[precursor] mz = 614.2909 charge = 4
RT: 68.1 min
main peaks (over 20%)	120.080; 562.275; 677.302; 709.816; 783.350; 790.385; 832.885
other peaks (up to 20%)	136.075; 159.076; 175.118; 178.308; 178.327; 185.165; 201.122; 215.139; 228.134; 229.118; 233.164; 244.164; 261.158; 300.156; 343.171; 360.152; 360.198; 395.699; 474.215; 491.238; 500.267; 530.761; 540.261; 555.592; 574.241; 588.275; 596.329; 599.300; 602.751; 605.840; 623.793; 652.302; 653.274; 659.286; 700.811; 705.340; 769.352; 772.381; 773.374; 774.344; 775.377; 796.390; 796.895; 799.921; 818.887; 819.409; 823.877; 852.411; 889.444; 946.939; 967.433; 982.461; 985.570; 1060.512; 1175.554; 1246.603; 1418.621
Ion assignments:
- 175.118: y1 +R
- 360.198: y3 +GQ
- 491.238: y4 +M
- 562.275: y5 +A
- 677.302: y6 +D
- 790.385: y7 +L
- 395.699: y7 2+
- 215.139: b2 +LT
- 775.377: b7
- 474.215: b9 2+ +GD
- 1060.512: b10 +L
- 530.761: b10 2+
- 588.275: b11 2+ +D
- 623.793: b12 2+ +A
- 652.302: b13 2+ +G
- 1418.621: b14 +D
- 709.816: b14 2+
- 783.350: b15 2+ +F
- 832.885: b16 2+ +V
- 555.592: b16 3+
- 946.939: b18 2+ +LD
- 982.461: b19 2+ +A
- 343.171: y3-NH3
- 659.286: y6-H2O
- 772.381: y7-H2O
- 700.811: b14-H2O 2+
- 774.344: b15-H2O 2+
- 823.877: b16-H2O 2+
- 244.164: a3
- 159.076: internal TG
- 201.122: internal DL-CO
- 229.118: internal DL
- 300.156: internal LDA
- 120.080: immonium F
Interpretation: LTGHQTHGDLDAGDFVLDAMGQR
Confidence in the match: very high, 99%
Close rivals: none close
Mods: none
Chemical formula: C103H160N32O36S
Theoretical neutral mass: 2453.1394 Da
Mass error: -2.0 ppm
Matched intensity: 85%
Neutral mass: 2453.134 Da

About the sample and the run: Organisms in this study: Yarrowia lipolytica and Rhodotorula toruloides. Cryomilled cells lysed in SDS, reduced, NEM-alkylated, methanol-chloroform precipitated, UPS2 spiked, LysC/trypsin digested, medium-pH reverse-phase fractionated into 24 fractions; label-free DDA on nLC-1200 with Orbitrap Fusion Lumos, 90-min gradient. Sample conditions: strain: IFO0880; material: cells; method: label-free data-dependent acquisition, Orbitrap Fusion Lumos. enzyme=trypsin. Fragmentation type: HCD.